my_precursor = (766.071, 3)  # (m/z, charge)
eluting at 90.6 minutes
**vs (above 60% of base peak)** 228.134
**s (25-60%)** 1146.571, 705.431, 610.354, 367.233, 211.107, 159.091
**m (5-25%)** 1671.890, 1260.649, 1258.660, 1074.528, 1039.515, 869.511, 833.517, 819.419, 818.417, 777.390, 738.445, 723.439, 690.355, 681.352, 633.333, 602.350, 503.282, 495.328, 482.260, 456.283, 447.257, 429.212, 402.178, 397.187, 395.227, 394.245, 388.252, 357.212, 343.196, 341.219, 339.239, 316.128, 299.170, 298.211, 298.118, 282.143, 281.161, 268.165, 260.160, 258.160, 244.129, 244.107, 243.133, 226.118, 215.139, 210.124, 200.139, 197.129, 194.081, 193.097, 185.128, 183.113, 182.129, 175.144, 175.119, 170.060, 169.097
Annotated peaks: 260.160 (y2 +LQ), 388.252 (y3 +K), 503.282 (y4 +D), 602.350 (y5 +V), 869.511 (y8 +PAV), 228.134 (b2 +VQ), 341.219 (b3 +I), 243.133 (y2-NH3), 210.124 (b2-H2O), 211.107 (b2-NH3), 200.139 (a2), 268.165 (int(PAV)), 343.196 (int(VDK)), 357.212 (int(DKL)), 367.233 (int(PAVV)), 429.212 (int(IEW)), 456.283 (int(VDKL)), 482.260 (int(PAVVD)), 610.354 (int(PAVVDK)), 159.091 (immonium W)
Assignment: VQIEWVDGEGWKPAVVDKLQ [high, 90%]
Chemical formula: C106H162N26O31; Share of listed intensity explained: 47%; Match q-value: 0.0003; Protein match: Uncharacterized protein (BG04_1591, A0A0B6AP71); Residues: 203-222; Precursor neutral mass: 2295.191 Da; Stretches of unproven order: V1-Q2, E4-K12, P13-V15, L19-Q20
Likely co-fragmented peptide: QVAILVPTTILAQQHYETIR, charge 3, m/z 765.43; its peaks: 175.119 (y1), 299.170 (b3), 681.352 (y5), 818.417 (y6), 1074.528 (y8), 1258.660 (y10)

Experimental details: Organism(s): Priestia megaterium NBRC 15308 = ATCC 14581. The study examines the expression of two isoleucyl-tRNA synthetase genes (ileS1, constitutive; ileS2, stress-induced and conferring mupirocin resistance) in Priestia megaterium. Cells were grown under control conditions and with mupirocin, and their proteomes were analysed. Conditions of this sample: strain: NBRC 15308 (ATCC 14581). Enzymatic digestion was performed using trypsin. Instrument used: Q Exactive.